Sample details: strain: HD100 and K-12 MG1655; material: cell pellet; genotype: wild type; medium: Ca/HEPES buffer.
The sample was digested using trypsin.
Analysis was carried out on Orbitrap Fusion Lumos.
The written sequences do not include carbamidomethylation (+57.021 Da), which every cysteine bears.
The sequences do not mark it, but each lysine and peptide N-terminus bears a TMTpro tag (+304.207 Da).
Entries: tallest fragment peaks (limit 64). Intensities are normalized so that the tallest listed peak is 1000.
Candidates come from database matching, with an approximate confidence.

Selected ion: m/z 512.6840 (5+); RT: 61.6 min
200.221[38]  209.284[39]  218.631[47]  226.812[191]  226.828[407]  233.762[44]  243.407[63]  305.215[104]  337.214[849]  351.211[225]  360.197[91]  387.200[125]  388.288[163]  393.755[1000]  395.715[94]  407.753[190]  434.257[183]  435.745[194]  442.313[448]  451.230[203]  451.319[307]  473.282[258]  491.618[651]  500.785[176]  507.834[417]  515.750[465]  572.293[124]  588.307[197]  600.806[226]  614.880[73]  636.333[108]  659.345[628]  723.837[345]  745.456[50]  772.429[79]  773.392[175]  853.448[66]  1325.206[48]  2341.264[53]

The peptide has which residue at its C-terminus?
Lysine, written K.

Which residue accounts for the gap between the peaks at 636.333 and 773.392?
Measured gap 137.059 versus residue mass 137.059: a match to histidine (H).

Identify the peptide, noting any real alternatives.
EMAHQELGMDVMKK [99%]

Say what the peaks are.
305.22 = intact tag; 387.20 = b4^2+; 434.26 = b1; 442.31 = y2^2+; 451.23 = b5^2+; 451.32 = y1; 507.83 = y3^2+; 515.75 = b6^2+; 572.29 = b7^2+; 600.81 = b8^2+; 614.88 = y5^2+; 636.33 = b3; 723.84 = b10^2+; 773.39 = b4

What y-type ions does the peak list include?
y1, y2, y3 and y5.

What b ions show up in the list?
b1, b3, b4, b5, b6, b7, b8 and b10.

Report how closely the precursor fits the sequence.
Calculated m/z: 512.6841; error: -0.2 ppm.